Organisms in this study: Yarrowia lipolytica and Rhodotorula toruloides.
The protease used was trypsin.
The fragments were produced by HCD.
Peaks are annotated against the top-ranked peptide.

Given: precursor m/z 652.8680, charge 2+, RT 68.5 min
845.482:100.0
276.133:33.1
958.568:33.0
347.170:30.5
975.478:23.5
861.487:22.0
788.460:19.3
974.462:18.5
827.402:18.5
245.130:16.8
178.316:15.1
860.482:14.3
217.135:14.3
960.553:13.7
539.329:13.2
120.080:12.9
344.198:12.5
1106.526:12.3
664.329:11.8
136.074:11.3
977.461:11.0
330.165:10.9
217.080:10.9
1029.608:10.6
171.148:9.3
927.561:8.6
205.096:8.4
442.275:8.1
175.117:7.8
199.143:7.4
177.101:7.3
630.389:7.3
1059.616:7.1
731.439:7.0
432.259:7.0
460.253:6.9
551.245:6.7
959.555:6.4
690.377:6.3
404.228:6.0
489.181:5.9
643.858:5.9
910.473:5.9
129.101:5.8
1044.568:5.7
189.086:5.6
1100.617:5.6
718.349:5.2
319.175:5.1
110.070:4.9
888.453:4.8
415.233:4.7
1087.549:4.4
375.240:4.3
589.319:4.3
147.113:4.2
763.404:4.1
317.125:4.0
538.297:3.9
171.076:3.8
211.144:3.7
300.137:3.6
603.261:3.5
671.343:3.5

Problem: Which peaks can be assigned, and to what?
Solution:
  175.117 y1+ +R
  404.228 y4+ +GTA
  630.389 y6+ +LI
  731.439 y7+ +T
  788.460 y8+ +G
  845.482 y9+ +G
  958.568 y10+ +I
  1029.608 y11+ +A
  205.096 b2+ +GF
  276.133 b3+ +A
  347.170 b4+ +A
  460.253 b5+ +I
  177.101 a2+
  319.175 a4+
  432.259 a5+
  643.858 precursor-H2O++
  120.080 imm F

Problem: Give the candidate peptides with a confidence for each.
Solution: GFAAIGGTLIGTAR, 99%
Apparently also in the isolation window: TDIFYLDM[+15.9949]AAK, charge 2, m/z 652.31; its peaks: y1+ 147.113, b2+ 217.080, b3+ 330.165, y5+ 551.245, y6+ 664.329, y8+ 974.462, y9+ 1087.549